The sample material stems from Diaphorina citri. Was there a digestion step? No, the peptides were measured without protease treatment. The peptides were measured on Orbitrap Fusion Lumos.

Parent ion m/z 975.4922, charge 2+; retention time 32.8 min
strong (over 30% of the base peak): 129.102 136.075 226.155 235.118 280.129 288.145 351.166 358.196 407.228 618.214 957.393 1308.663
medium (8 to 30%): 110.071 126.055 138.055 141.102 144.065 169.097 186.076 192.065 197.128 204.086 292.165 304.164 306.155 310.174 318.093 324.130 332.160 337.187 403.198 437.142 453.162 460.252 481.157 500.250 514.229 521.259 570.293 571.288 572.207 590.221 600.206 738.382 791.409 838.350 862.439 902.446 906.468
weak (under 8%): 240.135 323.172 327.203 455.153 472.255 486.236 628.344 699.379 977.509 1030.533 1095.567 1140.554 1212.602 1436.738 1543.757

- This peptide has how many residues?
  Peptide length = 19 residues.

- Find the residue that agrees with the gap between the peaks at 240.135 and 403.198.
  The residue matching the gap of 163.063 is tyrosine (Y), residue mass 163.063.

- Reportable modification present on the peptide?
  No, none.

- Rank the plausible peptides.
  APAYAPAPAYAPAPAYPKY
Assignment confidence: very strong

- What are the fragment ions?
  136.075 Y immonium, 141.102 a2, 169.097 b2, 240.135 b3, 292.165 y2-H2O, 310.174 y2, 332.160 internal PAY, 337.187 internal APAP, 403.198 b4, 407.228 y3, 460.252 internal AYPK, 500.250 internal PAYAP, 570.293 y4, 571.288 b6, 738.382 y6, 906.468 y8, 977.509 y9, 1212.602 b13, 1308.663 y12, 1543.757 b16

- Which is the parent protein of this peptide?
  LOW QUALITY PROTEIN: cuticle protein-like (LOC103515659, A0A1S3DBW7), residues 47 to 65 (other genes whose proteins hold it: 4).